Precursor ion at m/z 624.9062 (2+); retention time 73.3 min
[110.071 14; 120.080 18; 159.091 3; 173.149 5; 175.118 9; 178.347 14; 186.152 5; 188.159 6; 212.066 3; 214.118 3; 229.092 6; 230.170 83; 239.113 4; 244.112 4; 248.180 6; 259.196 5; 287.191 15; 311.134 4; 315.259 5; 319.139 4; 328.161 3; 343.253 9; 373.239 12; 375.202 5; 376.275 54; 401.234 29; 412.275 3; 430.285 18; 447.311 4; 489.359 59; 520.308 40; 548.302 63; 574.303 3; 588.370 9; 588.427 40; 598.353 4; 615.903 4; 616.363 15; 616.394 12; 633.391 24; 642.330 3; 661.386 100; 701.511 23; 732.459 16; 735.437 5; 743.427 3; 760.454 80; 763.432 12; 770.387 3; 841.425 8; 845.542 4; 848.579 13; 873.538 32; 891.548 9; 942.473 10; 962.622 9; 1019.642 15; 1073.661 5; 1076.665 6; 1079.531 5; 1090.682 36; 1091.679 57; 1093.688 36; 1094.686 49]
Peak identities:
661.39 → b4
230.17 → cleaved tag
760.45 → b5
548.30 → b3
489.36 → y2
376.28 → y1
588.43 → y3
520.31 → a3
873.54 → b6
401.23 → b2
633.39 → a4
701.51 → y4
120.08 → imm. F
732.46 → a5
287.19 → b1
848.58 → y5
616.39 → prec-NH3²⁺
373.24 → a2
962.62 → y6
259.20 → a1
375.20 → internal NFL
845.54 → a6
615.90 → prec-H2O²⁺
743.43 → b5-NH3
Rank 1: (tmt)-GNFLVLK(tmt) - very strong
Mods: a TMT 6/10/11-plex tag on the N-terminus and a TMT 6/10/11-plex tag on K7 | Formula: C54[13C]8H103N11[15N]2O13 | Error: -2.3 ppm | Share of listed intensity explained: 64%

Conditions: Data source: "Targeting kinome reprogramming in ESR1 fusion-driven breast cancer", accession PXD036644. Species listed for the study: Homo sapiens and Mus musculus. Sample details: material: patient-derived xenograft tumor; clinical group: ER-positive breast cancer; fraction: 04. Protease for the digest: trypsin. Instrument = LTQ Orbitrap; fragmentation = HCD.